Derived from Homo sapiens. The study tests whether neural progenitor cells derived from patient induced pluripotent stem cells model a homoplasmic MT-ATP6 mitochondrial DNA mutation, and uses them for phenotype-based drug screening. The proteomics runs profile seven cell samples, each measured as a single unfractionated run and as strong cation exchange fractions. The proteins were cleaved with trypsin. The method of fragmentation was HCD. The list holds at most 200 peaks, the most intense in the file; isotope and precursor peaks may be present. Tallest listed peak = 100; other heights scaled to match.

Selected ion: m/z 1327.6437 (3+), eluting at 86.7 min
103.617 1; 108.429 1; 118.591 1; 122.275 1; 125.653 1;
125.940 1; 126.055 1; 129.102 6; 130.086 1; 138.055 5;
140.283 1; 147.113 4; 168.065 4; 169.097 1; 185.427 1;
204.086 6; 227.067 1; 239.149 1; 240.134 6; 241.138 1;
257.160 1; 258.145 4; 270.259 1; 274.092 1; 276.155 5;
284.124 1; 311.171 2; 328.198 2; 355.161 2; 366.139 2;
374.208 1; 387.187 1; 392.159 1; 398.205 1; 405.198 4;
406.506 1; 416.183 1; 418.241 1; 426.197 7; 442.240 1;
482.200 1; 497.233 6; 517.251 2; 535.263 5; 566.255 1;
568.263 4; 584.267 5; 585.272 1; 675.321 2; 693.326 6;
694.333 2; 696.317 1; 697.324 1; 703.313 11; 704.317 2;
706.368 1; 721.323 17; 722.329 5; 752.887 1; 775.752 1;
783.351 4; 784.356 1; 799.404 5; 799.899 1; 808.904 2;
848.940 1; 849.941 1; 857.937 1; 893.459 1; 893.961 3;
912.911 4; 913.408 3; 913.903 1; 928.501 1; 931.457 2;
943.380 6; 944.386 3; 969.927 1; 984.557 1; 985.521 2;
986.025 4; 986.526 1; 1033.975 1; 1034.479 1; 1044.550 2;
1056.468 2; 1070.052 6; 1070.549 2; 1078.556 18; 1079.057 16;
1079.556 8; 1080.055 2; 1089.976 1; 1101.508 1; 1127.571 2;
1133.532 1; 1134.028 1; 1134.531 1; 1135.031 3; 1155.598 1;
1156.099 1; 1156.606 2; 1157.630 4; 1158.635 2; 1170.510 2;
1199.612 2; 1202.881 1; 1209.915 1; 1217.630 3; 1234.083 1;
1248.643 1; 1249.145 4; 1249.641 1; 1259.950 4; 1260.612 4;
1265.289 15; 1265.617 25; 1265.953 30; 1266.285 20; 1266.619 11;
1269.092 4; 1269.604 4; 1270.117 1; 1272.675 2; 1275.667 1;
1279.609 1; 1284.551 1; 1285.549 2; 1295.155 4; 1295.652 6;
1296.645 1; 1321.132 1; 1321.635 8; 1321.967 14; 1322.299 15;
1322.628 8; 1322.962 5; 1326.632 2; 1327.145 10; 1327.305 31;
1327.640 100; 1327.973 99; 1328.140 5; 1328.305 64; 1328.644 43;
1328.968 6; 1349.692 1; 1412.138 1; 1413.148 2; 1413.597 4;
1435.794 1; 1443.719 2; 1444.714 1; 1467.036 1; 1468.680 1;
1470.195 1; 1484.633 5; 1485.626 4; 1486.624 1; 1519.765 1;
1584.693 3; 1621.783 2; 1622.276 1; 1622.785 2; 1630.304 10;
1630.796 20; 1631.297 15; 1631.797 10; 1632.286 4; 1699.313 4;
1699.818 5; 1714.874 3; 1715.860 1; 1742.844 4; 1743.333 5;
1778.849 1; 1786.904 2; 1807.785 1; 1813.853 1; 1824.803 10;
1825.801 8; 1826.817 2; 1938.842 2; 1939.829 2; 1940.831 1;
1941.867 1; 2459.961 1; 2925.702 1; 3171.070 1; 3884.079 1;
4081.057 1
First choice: ADPAAASHPLLLNGDATVAQKNPGSVAENNLC[Carbamidomethyl]SQYEEK at M+1 - high
Modified residues: carbamidomethylation on C32
Backbone bonds with an ion: 29 of 37
Precursor neutral mass: 3979.909 Da (M+1 peak)
Stretches of unproven order: A1-D2, P9-L10, N13-D15, A16-V18, P23-G24, S25-V26
Fragment ions: 129.102 (y1-H2O), 130.086 (y1-NH3), 147.113 (y1), 169.097 (internal PA), 240.134 (internal PAA), 241.138 (internal PAA 13C), 257.160 (internal QK), 258.145 (y2-H2O), 276.155 (y2), 284.124 (b3), 311.171 (internal PAAA), 328.198 (internal AQK), 355.161 (b4), 387.187 (y3-H2O), 398.205 (a5), 405.198 (y3), 426.197 (b5), 442.240 (internal AQKN), 497.233 (b6), 535.263 (internal PAAASH), 566.255 (b7-H2O), 568.263 (y4), 584.267 (b7), 585.272 (b7 13C), 693.326 (a8), 694.333 (a8 13C), 696.317 (y5), 697.324 (y5 13C), 703.313 (b8-H2O), 704.317 (b8-H2O 13C), 721.323 (b8), 722.329 (b8 13C), 783.351 (y6), 784.356 (y6 13C), 799.404 (b17-H2O++), 799.899 (b17-H2O++ 13C), 848.940 (b18-H2O++), 857.937 (b18++), 893.459 (b19++), 893.961 (b19++ 13C), 912.911 (y16++), 913.408 (y16++ 13C), 913.903 (y16++ 13C2), 931.457 (b10), 943.380 (y7), 944.386 (y7 13C), 969.927 (y17++), 1033.975 (y18++), 1034.479 (y18++ 13C), 1044.550 (b11), 1056.468 (y8), 1070.052 (b22-NH3++), 1070.549 (b22-NH3++ 13C), 1078.556 (b22++), 1079.057 (b22++ 13C), 1079.556 (b22++ 13C2), 1080.055 (b22++ 13C3), 1133.532 (y20++), 1134.028 (y20++ 13C), 1134.531 (y20++ 13C2), 1135.031 (y20++ 13C3), 1155.598 (b24++), 1156.099 (b24++ 13C), 1156.606 (b24++ 13C2), 1157.630 (b12), 1158.635 (b12 13C), 1170.510 (y9), 1248.643 (b26++), 1249.145 (b26++ 13C), 1249.641 (b26++ 13C2), 1265.289 (y36+++), 1265.617 (y36+++ 13C), 1265.953 (y36+++ 13C2), 1266.285 (y36+++ 13C3), 1269.092 (y23++), 1269.604 (y23++ 13C), 1270.117 (y23++ 13C2), 1284.551 (y10), 1285.549 (y10 13C), 1321.635 (precursor-NH3+++), 1321.967 (precursor-NH3+++ 13C), 1322.299 (precursor-NH3+++ 13C2), 1322.628 (precursor-NH3+++ 13C3), 1327.305 (precursor+++), 1327.640 (precursor+++ 13C), 1327.973 (precursor+++ 13C2), 1328.305 (precursor+++ 13C3), 1412.138 (y26++), 1413.597 (y11), 1443.719 (b15), 1444.714 (b15 13C), 1468.680 (y27++), 1484.633 (y12), 1485.626 (y12 13C), 1486.624 (y12 13C2), 1621.783 (y30-NH3++), 1622.276 (y30-NH3++ 13C), 1622.785 (y30-NH3++ 13C2), 1630.304 (y30++), 1630.796 (y30++ 13C), 1631.297 (y30++ 13C2), 1631.797 (y30++ 13C3), 1714.874 (b18), 1807.785 (y16-NH3), 1824.803 (y16), 1825.801 (y16 13C), 1826.817 (y16 13C2), 1938.842 (y17), 1939.829 (y17 13C), 1940.831 (y17 13C2)